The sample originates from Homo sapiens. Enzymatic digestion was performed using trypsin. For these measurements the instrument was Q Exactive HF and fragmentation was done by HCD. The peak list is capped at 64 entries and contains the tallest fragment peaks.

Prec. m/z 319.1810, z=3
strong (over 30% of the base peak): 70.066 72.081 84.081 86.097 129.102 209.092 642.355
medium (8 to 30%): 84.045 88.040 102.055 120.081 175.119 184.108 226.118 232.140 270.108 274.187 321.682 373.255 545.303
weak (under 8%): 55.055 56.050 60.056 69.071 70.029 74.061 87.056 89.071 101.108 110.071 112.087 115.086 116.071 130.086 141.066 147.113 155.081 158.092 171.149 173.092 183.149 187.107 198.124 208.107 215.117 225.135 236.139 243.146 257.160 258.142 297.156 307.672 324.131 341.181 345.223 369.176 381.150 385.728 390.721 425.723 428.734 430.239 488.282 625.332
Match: ANKPGDVVR
ID confidence: almost certain
Alternatives: nothing close
Modified residues: none
Calculated monoisotopic mass: 954.5247 Da
Precursor mass error: -3.7 ppm
Bond coverage: 7 of 8
Taxon: Homo sapiens
Precursor neutral mass: 954.521 Da
Residues whose order the peaks leave open: A1-N2
Ion assignments:
- immonium P, 70.066
- immonium K-NH3, 84.081
- immonium V, 72.081
- y6, 642.355
- y1, 175.119
- y2, 274.187
- b5-NH3++, 226.118
- y3, 373.255
- y6++, 321.682
- y5, 545.303
- int. PGD, 270.108
- immonium D, 88.040
- int. PGDV, 369.176
- y2-NH3, 257.160
- a2, 158.092
- immonium R-NH3, 112.087
- immonium N, 87.056
- immonium K, 101.108
- int. NK, 243.146
- b3-NH3, 297.156
- y6-NH3, 625.332
- y4, 488.282
- int. PG, 155.081
- y7++, 385.728